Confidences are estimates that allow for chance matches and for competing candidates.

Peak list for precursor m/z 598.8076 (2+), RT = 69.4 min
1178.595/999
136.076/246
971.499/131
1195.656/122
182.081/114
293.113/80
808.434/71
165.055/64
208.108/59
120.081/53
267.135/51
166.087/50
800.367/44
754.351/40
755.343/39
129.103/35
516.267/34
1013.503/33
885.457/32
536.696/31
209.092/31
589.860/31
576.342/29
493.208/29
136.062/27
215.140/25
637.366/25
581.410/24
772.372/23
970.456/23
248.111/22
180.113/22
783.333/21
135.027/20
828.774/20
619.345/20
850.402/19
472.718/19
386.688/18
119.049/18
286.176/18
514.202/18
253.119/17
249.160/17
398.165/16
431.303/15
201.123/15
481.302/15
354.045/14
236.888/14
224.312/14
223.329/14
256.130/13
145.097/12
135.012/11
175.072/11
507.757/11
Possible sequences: {"QPYGNTRITF": "99%"}
Monoisotopic mass: 1195.5986 Da | Share of listed intensity explained: 27% | Backbone bonds with an ion: 5 of 9 | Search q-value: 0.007 | Protein match: NBPF family member NBPF3 (NBPF3, Q9H094) | Protein positions: 278-287 | Protein's organism: Homo sapiens | Order taken from the database: Q1-P2, G4-N5, T6-I8
Annotated peaks:
1178.595/999 unassigned
136.076/246 immonium Y
971.499/131 y8
1195.656/122 unassigned
182.081/114 unassigned
293.113/80 unassigned
808.434/71 y7
165.055/64 unassigned
208.108/59 b2-H2O
120.081/53 immonium F
267.135/51 y2
166.087/50 y1
800.367/44 b7-NH3
754.351/40 unassigned
755.343/39 unassigned
129.103/35 unassigned
516.267/34 b9(2+)
1013.503/33 unassigned
885.457/32 unassigned
536.696/31 unassigned
209.092/31 b2-NH3
589.860/31 unassigned
576.342/29 unassigned
493.208/29 unassigned
136.062/27 unassigned
215.140/25 unassigned
637.366/25 y5
581.410/24 unassigned
772.372/23 unassigned
970.456/23 unassigned
248.111/22 unassigned
180.113/22 unassigned
783.333/21 unassigned
135.027/20 unassigned
828.774/20 unassigned
619.345/20 unassigned
850.402/19 unassigned
472.718/19 unassigned
386.688/18 unassigned
119.049/18 unassigned
286.176/18 unassigned
514.202/18 unassigned
253.119/17 unassigned
249.160/17 unassigned
398.165/16 unassigned
431.303/15 unassigned
201.123/15 unassigned
481.302/15 unassigned
354.045/14 unassigned
236.888/14 unassigned
224.312/14 unassigned
223.329/14 unassigned
256.130/13 unassigned
145.097/12 unassigned
135.012/11 unassigned
175.072/11 unassigned
507.757/11 b9-NH3(2+)

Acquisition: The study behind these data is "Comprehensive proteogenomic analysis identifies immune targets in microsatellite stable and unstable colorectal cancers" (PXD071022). Sample from Homo sapiens. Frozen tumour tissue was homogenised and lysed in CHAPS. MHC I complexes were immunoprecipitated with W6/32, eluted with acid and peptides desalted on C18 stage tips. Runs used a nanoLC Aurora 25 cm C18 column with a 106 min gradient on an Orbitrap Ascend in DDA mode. Conditions of this sample: material: primary tumor tissue (colon); clinical group: colorectal adenocarcinoma; extract: HLA class I peptides (W6/32 immunoprecipitation). These are peptides measured without any protease digest. The mass spectrometer used for acquisition was Orbitrap Ascend.